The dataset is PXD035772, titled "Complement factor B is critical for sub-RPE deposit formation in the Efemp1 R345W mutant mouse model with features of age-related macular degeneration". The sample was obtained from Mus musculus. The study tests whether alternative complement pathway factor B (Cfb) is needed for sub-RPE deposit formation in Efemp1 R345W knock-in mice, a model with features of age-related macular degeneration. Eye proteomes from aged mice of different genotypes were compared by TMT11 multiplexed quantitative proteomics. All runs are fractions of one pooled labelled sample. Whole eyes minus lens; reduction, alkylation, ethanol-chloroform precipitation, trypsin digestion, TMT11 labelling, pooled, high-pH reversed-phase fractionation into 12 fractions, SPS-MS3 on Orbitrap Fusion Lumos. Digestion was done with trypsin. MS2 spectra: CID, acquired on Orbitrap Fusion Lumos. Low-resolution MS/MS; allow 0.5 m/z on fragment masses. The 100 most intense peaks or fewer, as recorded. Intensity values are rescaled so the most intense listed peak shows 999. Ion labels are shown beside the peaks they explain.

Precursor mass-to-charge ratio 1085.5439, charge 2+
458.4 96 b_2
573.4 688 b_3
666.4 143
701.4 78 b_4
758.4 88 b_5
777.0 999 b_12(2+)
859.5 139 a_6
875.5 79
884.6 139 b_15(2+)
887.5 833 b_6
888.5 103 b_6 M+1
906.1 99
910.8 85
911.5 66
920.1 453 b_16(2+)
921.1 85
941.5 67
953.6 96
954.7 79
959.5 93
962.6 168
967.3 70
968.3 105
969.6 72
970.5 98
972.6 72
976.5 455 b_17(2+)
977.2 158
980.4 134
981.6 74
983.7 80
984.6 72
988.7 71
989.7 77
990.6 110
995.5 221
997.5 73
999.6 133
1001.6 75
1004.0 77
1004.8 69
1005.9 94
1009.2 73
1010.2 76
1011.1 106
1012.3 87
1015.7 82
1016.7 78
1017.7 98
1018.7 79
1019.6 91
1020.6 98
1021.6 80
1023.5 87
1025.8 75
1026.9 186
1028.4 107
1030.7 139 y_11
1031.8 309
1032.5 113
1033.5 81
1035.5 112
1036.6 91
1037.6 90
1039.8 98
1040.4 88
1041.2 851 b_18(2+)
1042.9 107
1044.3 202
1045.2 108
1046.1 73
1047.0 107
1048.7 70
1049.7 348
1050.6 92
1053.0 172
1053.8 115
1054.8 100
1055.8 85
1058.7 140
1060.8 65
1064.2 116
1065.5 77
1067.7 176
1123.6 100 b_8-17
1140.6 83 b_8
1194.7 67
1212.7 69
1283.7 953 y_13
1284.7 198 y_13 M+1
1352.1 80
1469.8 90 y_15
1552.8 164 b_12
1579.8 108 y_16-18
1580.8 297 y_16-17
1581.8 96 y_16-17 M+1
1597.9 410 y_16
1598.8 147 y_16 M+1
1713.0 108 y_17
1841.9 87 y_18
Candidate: [+229.1629]-VEDQGEPRPSLDAGSAIEA (0.99)
PTMs: a TMT 6/10/11-plex tag on the N-terminus
Molecular formula: C88[13C]4H149N24[15N]O35
Precursor error: -0.9 ppm
Explained intensity: 50%
Bonds covered: 12 of 18
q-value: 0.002
Source protein: Isoform 2 of Sarcalumenin (Srl, Q7TQ48-1)
Residues: 308-326
Protein's organism: Mus musculus
Precursor neutral mass: 2169.073 Da
Peptide ends: one end was not made by the enzyme